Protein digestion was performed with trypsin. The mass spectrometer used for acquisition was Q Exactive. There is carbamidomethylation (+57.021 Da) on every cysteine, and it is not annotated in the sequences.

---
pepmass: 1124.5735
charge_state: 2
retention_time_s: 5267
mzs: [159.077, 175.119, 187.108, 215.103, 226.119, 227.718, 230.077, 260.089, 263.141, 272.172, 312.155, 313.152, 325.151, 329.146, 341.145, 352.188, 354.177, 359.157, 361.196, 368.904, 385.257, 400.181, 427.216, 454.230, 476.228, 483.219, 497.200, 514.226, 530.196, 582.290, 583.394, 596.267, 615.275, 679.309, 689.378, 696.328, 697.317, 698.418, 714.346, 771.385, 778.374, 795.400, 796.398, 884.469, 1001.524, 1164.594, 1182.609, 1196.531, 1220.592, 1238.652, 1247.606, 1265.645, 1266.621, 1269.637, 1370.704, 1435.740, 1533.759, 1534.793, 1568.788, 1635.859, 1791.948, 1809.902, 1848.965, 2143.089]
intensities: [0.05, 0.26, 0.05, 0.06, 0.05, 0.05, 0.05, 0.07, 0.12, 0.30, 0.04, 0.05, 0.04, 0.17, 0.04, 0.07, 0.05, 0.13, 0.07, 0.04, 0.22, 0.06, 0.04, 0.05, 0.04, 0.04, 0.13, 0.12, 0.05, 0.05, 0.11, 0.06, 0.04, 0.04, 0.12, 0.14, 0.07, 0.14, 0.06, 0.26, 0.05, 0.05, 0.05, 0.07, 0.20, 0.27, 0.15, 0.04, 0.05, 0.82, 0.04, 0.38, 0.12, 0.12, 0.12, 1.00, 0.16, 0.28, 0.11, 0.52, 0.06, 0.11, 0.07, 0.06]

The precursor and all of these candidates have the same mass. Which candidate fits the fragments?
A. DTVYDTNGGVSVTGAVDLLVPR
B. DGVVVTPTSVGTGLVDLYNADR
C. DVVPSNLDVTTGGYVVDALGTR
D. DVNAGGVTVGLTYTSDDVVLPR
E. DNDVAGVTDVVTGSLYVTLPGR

D, namely DVNAGGVTVGLTYTSDDVVLPR. The counts of b and y ions that match are 2 for A, 1 for B, 2 for C, 18 for D and 2 for E.

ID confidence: 0.99
Assigned peaks: 175.119 y1, 187.108 a2, 215.103 b2, 272.172 y2, 329.146 b3, 385.257 y3, 400.181 b4, 497.200 b6-NH3, 514.226 b6, 583.394 y5, 596.267 b7-NH3, 696.328 b8-H2O, 697.317 b8-NH3, 698.418 y6, 714.346 b8, 795.400 b9-H2O, 1001.524 y9, 1164.594 y10, 1265.645 y11, 1435.740 y13, 1534.793 y14, 1635.859 y15, 1791.948 y17, 1848.965 y18